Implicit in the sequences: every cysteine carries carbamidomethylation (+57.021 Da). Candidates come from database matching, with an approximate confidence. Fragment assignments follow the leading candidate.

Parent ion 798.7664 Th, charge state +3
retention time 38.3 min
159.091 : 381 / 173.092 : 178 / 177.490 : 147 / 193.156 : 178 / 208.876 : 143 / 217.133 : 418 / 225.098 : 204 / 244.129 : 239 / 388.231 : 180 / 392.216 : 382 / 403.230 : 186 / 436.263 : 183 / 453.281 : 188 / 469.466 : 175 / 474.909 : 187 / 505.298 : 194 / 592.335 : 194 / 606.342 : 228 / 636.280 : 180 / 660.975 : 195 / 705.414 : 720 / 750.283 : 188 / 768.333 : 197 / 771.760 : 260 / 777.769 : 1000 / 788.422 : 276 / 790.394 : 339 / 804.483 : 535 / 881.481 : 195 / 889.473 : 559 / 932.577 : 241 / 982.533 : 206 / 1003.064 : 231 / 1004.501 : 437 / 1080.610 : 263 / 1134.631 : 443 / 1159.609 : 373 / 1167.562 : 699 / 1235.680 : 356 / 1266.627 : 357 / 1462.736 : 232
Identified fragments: 392.216 [y4], 505.298 [y5 +L], 606.342 [y6 +T], 705.414 [y7 +V], 804.483 [y8 +V], 932.577 [y9 +K], 1134.631 [y11 +SD], 1235.680 [y12 +T], 173.092 [b2 +TA], 1159.609 [b11], 1462.736 [b14 +TSD], 982.533 [b10-CH4SO]
Best candidate: TAM(ox)ADLRSIALTSDKVVTLSGTK (fairly high)
Error: -2.6 ppm; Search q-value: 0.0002; Protein: LVIVD repeat protein (Fjoh_2960, A5FFN4); Location: 233-255; Measured neutral mass: 2393.277 Da; Order not shown by the fragments: T1-A2, M3-L11, S13-D14, S20-K23
Probable second peptide in the scan: AVPFPNNEQMVYDTGEDLKAR/3 at m/z 798.72, with 788.422 [y7], 889.473 [y8], 1004.501 [y9], 1167.562 [y10], 1266.627 [y11]

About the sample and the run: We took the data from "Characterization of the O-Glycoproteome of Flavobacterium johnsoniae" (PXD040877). This one is from Flavobacterium johnsoniae UW101. The peptides result from digestion with trypsin. Instrument | Orbitrap Fusion Lumos.